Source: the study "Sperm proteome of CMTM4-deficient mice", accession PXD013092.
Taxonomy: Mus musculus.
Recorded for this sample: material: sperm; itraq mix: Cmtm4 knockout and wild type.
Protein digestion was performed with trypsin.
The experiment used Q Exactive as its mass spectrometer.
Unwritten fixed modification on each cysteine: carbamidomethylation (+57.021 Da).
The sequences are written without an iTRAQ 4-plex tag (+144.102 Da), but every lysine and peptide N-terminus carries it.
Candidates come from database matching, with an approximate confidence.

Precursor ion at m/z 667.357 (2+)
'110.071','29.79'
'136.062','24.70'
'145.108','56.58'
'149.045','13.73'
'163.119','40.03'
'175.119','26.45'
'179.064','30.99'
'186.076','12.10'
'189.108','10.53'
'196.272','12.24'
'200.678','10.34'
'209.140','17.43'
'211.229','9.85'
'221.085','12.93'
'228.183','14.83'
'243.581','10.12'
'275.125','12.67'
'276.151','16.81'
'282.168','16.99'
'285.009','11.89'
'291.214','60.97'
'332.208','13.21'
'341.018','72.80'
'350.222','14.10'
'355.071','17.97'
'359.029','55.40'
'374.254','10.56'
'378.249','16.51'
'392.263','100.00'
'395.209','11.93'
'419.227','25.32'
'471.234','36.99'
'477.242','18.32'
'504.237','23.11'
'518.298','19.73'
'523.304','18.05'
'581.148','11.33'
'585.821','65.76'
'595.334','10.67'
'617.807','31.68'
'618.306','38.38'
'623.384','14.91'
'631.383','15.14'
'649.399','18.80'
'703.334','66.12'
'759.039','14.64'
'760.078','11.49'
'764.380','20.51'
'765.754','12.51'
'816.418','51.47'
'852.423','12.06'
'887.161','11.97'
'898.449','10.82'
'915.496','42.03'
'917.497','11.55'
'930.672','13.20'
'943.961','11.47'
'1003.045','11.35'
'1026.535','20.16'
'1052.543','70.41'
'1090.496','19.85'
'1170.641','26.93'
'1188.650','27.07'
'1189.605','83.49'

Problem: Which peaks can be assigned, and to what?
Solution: y_1 at 175.119, y_4 at 477.242, y_6 at 703.334, y_7 at 816.418, y_8 at 915.496, y_9 at 1052.543, b_1 at 282.168, b_2 at 419.227, b_3 at 518.298, b_4 at 631.383, y_8-17 at 898.449, Imm-H at 110.071, tag ion at 145.108

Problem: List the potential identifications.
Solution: HHVIPETNSR (very strong)

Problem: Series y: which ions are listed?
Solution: y1, y4, y6, y7, y8 and y9.

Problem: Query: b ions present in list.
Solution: b1, b2, b3 and b4.